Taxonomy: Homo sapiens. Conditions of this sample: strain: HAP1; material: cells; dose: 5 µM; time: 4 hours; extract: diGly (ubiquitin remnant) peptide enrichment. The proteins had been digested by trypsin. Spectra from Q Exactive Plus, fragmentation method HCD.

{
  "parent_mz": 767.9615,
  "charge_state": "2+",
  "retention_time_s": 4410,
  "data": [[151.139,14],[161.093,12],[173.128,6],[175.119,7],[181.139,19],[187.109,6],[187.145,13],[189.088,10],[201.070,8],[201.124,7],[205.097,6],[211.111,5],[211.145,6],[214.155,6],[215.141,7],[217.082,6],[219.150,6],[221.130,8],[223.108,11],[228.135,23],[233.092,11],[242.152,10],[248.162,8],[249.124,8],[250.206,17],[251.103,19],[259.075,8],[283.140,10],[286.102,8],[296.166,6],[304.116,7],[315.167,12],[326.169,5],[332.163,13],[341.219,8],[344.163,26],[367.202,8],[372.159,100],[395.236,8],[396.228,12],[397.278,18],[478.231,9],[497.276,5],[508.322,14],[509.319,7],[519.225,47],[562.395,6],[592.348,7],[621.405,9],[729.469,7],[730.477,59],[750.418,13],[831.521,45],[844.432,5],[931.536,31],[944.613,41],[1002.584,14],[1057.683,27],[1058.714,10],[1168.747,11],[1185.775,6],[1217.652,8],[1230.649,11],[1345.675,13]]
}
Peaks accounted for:
y1 +K[Label:2H(4)]: 151.139
y5: 562.395
y7 +PA: 730.477
y8 +T: 831.521
y9 +L: 944.613
y10 +L: 1057.683
b2 +YS: 251.103
b4 +VQ: 478.231
b2-H2O: 233.092
b3-H2O: 332.163
a2: 223.108
internal PAN: 283.140
internal SVQ: 315.167
internal VQL: 341.219
internal PANL: 396.228
Plausible peptides:
* YSVQLLTPANLLAK[Label:2H(4)] [99%]
Calculated mass: 1533.9068 Da
Protein match: RuvB-like 1 (RUVBL1, Q9Y265)
Protein positions: 405-418
Protein's organism: Homo sapiens
Precursor neutral mass: 1533.908 Da
Order not fixed by the main ion series: Y1-S2, V3-Q4, P8-A9, N10-A13